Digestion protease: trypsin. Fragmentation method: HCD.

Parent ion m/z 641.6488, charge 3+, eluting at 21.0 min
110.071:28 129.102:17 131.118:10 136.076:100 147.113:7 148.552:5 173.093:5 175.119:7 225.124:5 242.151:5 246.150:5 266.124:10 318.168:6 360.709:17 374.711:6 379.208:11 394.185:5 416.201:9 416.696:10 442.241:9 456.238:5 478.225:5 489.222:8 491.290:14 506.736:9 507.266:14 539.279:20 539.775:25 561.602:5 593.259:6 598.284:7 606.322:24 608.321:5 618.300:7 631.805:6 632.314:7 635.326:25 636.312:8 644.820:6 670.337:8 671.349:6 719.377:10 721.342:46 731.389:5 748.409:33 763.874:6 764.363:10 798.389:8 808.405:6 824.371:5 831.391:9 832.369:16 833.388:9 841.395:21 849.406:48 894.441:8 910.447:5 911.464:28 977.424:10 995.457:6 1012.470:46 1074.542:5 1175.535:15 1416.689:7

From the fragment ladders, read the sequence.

Since the precursor at m/z 641.6488 has charge 3+, its neutral mass is 1921.925 Da.

Take water plus a proton (19.018) as the start and read the y series from the C-terminus:
y1 147.113: +128.095 = K
y? 491.290: +344.177 = an unread stretch
y? 606.322: +115.032 = D
y? 721.342: +115.020 = D
y? 849.406: +128.064 = Q
y? 1012.470: +163.064 = Y
y? 1175.535: +163.065 = Y
y? 1416.689: +241.154 = a gap consistent with L/I + Q
Last y ion to MH+: 506.24 = an unread stretch

b fragments, read from the N-terminus, starting with one proton (1.007):
b2 242.151: +241.144 = a gap consistent with L/I + Q
b3 379.208: +137.057 = H
b4 507.266: +128.058 = Q
b5 635.326: +128.060 = Q
b6 748.409: +113.083 = L/I
b7 911.464: +163.055 = Y
b8 1074.542: +163.078 = Y

Reading, N- to C-terminus: [gap 241.144]HQQLYYQDD[gap 344.177]K (unresolved stretches are given as masses). L = Leu or Ile.

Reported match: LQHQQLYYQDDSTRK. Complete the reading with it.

LQ accounts for the 241.144 gap (calc. 241.143).
STR accounts for the 344.177 gap (calc. 344.181).
The peptide's calculated mass is 1921.928 Da.

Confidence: very high
What each peak is:
ion	m/z
imm(H)	110.071
y1-H2O	129.102
imm(Y)	136.076
y1	147.113
b2-NH3	225.124
b2	242.151
y4++	246.150
internal-QH	266.124
b5++	318.168
b6++	374.711
b3	379.208
internal-QHQ	394.185
y7-H2O++	416.201
y7-NH3++	416.696
b7++	456.238
y4	491.290
y8++	506.736
b4	507.266
y5	606.322
b5-NH3	618.300
b5	635.326
y10++	644.820
y6	721.342
b6-NH3	731.389
b6	748.409
y12-H2O++	763.874
y12-NH3++	764.363
y7-H2O	831.391
y7-NH3	832.369
y13++	841.395
y7	849.406
b7-NH3	894.441
b7	911.464
y8-NH3	995.457
y8	1012.470
b8	1074.542
y9	1175.535
y11	1416.689